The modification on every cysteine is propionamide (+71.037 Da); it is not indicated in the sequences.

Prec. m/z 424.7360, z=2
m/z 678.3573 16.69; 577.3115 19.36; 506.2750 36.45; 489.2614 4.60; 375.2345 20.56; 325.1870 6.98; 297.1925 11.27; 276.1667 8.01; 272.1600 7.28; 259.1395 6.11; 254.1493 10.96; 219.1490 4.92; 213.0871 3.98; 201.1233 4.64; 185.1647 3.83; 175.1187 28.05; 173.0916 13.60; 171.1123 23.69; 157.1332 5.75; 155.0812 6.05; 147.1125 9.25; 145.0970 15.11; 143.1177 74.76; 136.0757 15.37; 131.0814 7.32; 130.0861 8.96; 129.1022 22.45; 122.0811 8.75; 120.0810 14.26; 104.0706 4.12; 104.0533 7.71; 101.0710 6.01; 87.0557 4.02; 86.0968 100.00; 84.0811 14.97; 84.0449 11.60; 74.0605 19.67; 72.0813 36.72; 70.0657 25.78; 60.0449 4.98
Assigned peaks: imm L/I (86.10), a2 (143.12), imm V (72.08), y4 (506.28), y1 (175.12), b2 (171.11), y3 (375.23), imm T (74.06), y5 (577.31), y6 (678.36), int(TA-CO) (145.10), int(TA) (173.09), b3-H2O (254.15), y2 (276.17), imm M (104.05), b3 (272.16), b4-H2O (325.19), y2-NH3 (259.14), int(TA-H2O) (155.08), int(VT) (201.12)
Possible sequences:
1. GLTAMVTR - 0.99
Mods: none
Mass error: -1.3 ppm
Intensity explained: 71%
Backbone bonds with an ion: 6 of 7
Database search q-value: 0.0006
Precursor neutral mass: 847.457 Da

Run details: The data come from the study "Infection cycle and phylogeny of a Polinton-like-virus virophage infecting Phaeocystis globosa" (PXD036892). The sample: method: Q Exactive HF. Peptides were generated by digestion with trypsin. Ion dissociation was performed by HCD.